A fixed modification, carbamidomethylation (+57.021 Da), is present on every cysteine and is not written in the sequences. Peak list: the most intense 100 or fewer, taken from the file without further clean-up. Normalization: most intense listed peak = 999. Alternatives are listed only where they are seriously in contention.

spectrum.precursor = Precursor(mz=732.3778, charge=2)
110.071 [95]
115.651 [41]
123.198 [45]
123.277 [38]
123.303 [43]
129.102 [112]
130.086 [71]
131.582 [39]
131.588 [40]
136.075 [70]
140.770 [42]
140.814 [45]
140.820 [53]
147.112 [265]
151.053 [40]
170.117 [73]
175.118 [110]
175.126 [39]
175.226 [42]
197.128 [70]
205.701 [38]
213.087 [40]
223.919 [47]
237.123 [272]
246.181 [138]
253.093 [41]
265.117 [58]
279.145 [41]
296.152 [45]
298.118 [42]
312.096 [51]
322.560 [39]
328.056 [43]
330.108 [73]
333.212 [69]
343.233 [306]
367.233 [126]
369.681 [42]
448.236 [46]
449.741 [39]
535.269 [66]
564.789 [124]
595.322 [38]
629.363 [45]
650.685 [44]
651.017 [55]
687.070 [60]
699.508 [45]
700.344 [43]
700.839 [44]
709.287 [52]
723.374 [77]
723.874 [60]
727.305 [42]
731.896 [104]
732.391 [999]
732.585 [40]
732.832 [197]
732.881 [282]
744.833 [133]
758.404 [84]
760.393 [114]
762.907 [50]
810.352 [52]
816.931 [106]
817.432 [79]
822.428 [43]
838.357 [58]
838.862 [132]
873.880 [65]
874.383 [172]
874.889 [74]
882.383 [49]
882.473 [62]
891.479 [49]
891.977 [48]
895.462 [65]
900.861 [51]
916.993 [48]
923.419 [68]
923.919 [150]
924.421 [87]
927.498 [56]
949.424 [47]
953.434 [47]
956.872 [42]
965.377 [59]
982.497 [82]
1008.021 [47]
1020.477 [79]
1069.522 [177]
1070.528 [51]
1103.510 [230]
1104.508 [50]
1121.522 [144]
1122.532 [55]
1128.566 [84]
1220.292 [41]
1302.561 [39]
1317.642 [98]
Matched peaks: immonium H = 110.071, y1-H2O+ = 129.102, y1-NH3+ = 130.086, y1+ = 147.112, a2+ = 197.128, y2+ = 246.181, b3-NH3+ = 265.117, y3+ = 343.233, y8++ = 448.236, y10++ = 535.269, y6+ = 629.363, parent-H2O++ = 723.374, parent-H2O++ iso1 = 723.874, y7+ = 758.404, y8+ = 895.462, y9+ = 982.497, b10+ = 1020.477, y10+ = 1069.522, y10+ iso1 = 1070.528, b11-H2O+ = 1103.510, b11-H2O+ iso1 = 1104.508, b11+ = 1121.522, b11+ iso1 = 1122.532, b13+ = 1317.642
Top hit: (pyro)-QLGISSHENATPVK (prob. 0.99)
PTMs: cyclisation to pyroglutamate on the N-terminus
Monoisotopic mass: 1462.7416 Da
Precursor error: -0.4 ppm
Cleavages seen: 9 of 13
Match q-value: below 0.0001
From protein: WD repeat and FYVE domain-containing protein 3 (WDFY3, Q8IZQ1)
Organism: Homo sapiens
Neutral mass: 1462.741 Da
Order not fixed by the main ion series: Q1-I4, N9-A10

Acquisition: Material from Homo sapiens was analysed. Sample details: strain: U2OS; material: cells; genotype: overexpression of TMEM55B-GFP; extract: GFP immunoprecipitation, gel bands. Enzyme used for proteolysis: trypsin. MS/MS on Orbitrap Fusion Lumos, fragmentation by HCD.